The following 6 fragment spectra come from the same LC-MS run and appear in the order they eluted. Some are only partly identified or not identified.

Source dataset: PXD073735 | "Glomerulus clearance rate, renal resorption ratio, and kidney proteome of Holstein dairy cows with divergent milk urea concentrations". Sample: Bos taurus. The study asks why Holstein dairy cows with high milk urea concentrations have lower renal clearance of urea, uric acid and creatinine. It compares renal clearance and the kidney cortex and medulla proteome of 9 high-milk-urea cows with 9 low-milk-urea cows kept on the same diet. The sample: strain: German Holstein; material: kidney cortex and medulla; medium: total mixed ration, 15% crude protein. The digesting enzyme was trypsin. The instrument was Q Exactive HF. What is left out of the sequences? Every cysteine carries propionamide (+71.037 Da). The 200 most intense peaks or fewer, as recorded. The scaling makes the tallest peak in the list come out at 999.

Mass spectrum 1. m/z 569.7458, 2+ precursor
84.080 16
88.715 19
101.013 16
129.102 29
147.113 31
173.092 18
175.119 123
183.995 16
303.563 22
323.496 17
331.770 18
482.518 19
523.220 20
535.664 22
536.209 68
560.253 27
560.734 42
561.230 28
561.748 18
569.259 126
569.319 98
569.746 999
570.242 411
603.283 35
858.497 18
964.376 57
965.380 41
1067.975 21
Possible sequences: unassigned

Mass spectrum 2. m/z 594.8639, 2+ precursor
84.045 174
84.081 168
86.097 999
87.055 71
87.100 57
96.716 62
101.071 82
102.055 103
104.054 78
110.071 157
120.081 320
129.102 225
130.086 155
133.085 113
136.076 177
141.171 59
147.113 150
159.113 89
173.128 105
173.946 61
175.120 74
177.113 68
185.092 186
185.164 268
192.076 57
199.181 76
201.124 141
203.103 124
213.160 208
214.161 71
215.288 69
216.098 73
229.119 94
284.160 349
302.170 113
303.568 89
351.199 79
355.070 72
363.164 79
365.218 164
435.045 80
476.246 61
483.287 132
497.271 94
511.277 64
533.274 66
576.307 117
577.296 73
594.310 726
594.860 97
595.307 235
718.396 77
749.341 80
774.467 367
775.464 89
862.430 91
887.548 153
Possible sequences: {"TTVISAVGTIVK": "probable"}
Mods: none | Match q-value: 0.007 | Protein match: SAP30 binding protein (SAP30BP, A0A3Q1N6C4)
Interpreted peaks:
- 84.081: imm. K-NH3
- 86.097: imm. L/I
- 87.100: imm. L/I M+1
- 129.102: y1-H2O
- 130.086: y1-NH3
- 147.113: y1
- 185.092: b2-H2O
- 203.103: b2
- 284.160: b3-H2O
- 302.170: b3
- 594.860: prec²⁺
- 774.467: y8
- 775.464: y8 M+1
- 887.548: y9

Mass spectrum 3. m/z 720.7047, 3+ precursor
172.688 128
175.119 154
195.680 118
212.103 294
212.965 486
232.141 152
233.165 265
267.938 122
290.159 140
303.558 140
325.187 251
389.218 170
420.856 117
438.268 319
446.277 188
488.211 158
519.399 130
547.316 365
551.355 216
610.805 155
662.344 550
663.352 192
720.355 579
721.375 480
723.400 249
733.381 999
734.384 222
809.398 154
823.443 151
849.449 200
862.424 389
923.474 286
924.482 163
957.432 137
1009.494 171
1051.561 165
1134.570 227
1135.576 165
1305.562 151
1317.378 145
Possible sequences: not identified

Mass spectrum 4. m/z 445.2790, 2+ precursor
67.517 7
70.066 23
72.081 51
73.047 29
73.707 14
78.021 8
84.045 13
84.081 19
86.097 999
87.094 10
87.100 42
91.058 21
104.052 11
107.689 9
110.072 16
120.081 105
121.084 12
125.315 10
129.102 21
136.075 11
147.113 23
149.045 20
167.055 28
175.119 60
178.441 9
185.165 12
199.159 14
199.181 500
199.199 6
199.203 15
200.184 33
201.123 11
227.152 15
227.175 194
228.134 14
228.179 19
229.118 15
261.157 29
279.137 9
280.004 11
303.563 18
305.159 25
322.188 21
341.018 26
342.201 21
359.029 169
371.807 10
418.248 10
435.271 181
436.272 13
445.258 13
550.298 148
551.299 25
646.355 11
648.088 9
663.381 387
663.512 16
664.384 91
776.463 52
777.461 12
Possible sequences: {"LLLDLFR": "probable"}
Mods: none | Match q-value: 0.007 | Protein match: Spermatogenesis-defective protein 39 homolog (VIPAS39, A5D796)
Interpreted peaks:
- 86.097: imm. L/I
- 87.100: imm. L/I M+1
- 120.081: imm. F
- 121.084: imm. F M+1
- 175.119: y1
- 199.181: a2
- 200.184: a2 M+1
- 201.123: internal LD-CO
- 227.175: b2
- 228.179: b2 M+1
- 229.118: internal LD
- 261.157: internal LF
- 305.159: y2-NH3
- 322.188: y2
- 342.201: internal LLD
- 418.248: y3-NH3
- 435.271: y3
- 436.272: y3 M+1
- 550.298: y4
- 551.299: y4 M+1
- 646.355: y5-NH3
- 663.381: y5
- 664.384: y5 M+1
- 776.463: y6
- 777.461: y6 M+1

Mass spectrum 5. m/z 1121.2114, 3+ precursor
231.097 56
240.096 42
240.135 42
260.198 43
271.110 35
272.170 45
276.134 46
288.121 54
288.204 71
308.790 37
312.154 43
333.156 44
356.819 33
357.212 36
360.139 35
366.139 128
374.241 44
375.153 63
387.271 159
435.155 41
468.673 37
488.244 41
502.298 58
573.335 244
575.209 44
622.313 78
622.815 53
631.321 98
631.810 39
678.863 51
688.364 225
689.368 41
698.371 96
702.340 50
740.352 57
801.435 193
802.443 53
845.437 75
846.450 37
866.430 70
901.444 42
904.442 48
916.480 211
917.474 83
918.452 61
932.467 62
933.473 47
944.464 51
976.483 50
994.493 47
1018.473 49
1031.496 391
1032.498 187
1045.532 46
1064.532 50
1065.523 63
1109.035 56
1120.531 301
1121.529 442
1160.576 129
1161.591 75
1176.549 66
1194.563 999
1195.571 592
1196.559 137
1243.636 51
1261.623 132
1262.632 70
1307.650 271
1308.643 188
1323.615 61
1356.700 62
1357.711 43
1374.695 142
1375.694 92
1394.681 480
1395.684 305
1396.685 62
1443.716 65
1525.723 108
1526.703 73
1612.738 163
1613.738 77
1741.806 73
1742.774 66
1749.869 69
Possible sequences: none found
Several fragments fit a peptide of similar m/z: TEEKPIFSLDTISSAESMSIYDDIDADVLR [z=3] - b2 231.097, y2 288.204, b3 360.139, y3 387.271, y4 502.298, y5 573.335, y6 688.364, b6 698.371, b7 845.437, y8 916.480, b8 932.467, y9 1031.496, b10 1160.576, y10 1194.563, b11 1261.623, y11 1307.650, y12 1394.681, y13 1525.723, y15 1741.806

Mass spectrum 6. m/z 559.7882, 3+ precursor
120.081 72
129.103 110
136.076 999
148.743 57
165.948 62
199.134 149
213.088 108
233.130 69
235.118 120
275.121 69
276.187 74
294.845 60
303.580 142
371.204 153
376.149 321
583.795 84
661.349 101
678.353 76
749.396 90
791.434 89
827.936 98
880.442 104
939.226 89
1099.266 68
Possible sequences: unassigned